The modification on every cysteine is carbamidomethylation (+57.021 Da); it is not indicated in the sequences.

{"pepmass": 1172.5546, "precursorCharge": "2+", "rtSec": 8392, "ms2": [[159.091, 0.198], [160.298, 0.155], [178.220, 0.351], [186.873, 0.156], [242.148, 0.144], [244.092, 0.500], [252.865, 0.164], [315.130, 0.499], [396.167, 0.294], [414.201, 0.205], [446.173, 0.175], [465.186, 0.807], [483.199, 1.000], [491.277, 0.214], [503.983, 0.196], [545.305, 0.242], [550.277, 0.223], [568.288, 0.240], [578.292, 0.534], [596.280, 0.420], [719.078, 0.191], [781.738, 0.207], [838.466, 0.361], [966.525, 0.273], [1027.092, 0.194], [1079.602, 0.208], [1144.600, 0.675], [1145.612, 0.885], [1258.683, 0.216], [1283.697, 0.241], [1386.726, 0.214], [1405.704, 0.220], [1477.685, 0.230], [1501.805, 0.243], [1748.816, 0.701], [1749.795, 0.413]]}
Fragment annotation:
- 1748.816: y15
- 396.167: b3
- 483.199: b4
- 596.280: b5
- 465.186: b4-H2O
- 1477.685: b13-NH3
- 568.288: a5
- 159.091: imm. W
Match: [Gln->pyro-Glu]-QFHSIPATWQALMDNPYDVK, 60%
Observed mass: 2343.095 Da

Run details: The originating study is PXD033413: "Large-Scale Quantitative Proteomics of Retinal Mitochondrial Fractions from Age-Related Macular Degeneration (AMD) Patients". Sample organism: Homo sapiens. The sample: material: retinal pigment epithelium, organelle-enriched fraction; clinical group: no AMD (Minnesota Grading System stage 1). The protease here was trypsin. The instrument was Orbitrap Fusion Lumos.